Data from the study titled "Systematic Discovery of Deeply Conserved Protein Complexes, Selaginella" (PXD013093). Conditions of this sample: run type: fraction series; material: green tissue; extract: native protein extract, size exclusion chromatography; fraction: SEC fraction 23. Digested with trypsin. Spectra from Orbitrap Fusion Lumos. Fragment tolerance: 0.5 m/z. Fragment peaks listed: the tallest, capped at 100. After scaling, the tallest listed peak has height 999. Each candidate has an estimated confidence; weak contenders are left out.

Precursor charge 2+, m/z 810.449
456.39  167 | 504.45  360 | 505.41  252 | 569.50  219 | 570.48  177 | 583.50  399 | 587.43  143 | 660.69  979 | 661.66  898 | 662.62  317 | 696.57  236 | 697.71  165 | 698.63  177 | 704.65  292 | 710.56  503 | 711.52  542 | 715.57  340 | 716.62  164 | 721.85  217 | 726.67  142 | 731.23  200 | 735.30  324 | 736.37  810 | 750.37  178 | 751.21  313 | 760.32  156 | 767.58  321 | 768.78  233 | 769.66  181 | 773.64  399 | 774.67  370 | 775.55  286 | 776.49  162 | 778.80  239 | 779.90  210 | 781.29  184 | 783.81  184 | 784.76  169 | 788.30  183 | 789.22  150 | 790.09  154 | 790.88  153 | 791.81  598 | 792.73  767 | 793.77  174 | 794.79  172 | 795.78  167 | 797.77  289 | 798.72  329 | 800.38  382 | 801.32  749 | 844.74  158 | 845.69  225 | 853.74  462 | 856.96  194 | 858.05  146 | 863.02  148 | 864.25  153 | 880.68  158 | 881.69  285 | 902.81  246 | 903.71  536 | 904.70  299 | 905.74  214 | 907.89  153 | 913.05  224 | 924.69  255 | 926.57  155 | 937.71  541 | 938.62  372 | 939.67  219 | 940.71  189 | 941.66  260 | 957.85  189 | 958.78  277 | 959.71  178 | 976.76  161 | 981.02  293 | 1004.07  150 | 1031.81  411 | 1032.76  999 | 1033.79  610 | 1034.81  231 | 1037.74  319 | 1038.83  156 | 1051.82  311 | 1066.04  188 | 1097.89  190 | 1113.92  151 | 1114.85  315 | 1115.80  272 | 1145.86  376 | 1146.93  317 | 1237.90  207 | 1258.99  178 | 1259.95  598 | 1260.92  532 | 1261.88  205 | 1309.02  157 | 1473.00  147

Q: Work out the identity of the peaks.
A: y5 at 583.50; y6 at 696.57; y7 at 767.58; y8 at 880.68; y9 at 937.71; y10 at 1051.82; y11 at 1237.90; y12 at 1309.02; y13^2+ at 704.65; b5 at 569.50; b8 at 853.74; b9 at 924.69; b10 at 1037.74; p-18^2+ at 801.32; y9 isotope at 938.62; b10 isotope at 1038.83

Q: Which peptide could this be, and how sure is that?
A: VIVAWNGLAISAYSR, very high